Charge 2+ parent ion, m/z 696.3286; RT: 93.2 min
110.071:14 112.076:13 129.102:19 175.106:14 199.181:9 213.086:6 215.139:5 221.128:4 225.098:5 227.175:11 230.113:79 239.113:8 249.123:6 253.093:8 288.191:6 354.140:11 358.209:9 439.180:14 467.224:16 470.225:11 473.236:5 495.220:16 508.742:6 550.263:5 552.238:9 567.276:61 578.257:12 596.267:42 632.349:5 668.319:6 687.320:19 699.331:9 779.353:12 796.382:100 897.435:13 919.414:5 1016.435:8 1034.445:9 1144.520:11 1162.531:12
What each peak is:
ion	m/z
imm H	110.07
y2-NH3	213.09
a2	215.14
int(DH-CO)	225.10
y2	230.11
int(HT)	239.11
int(DH)	253.09
int(DHT)	354.14
y3	358.21
int(PPED)	439.18
a4	467.22
int(PEDK)	470.23
y4	473.24
b4	495.22
y9-H2O++	508.74
int(PPEDK)	567.28
b5-H2O	578.26
b5	596.27
precursor-H2O++	687.32
y6	699.33
y7-NH3	779.35
y7	796.38
y8	897.44
b8	919.41
b9-H2O	1016.44
b9	1034.45
b10-H2O	1144.52
b10	1162.53
Top candidate: LEDHTPPEDKPN
P(correct): 99%
Modified residues: none; Elemental formula: C59H90N16O23; Theoretical neutral mass: 1390.6365 Da; Mass error: +4.4 ppm; Explained intensity: 83%; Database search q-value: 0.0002; Protein match: Cytochrome b-c1 complex subunit 10, mitochondrial (QCR10, P37299); Protein positions: 66-77; Protein's organism: Saccharomyces cerevisiae; Observed mass: 1390.643 Da; Termini: one end was not made by the enzyme; Order taken from the database: L1-H4, P7-E8, P11-N12

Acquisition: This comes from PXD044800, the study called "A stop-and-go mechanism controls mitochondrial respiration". The sample originates from Saccharomyces cerevisiae. The study asks how assembly of respiratory complex IV and ATP synthase (complex V) is coordinated in yeast mitochondria, identifying the protein Mra1 as a brake on complex IV assembly. Mitochondria from wild-type and knockout yeast were analysed by complexome profiling (blue-native gel slices) and by differential label-free proteomics of triplicate mitochondrial preparations. Recorded for this sample: material: mitochondria. The digest was prepared with trypsin. The peptides were measured on Orbitrap Exploris 480.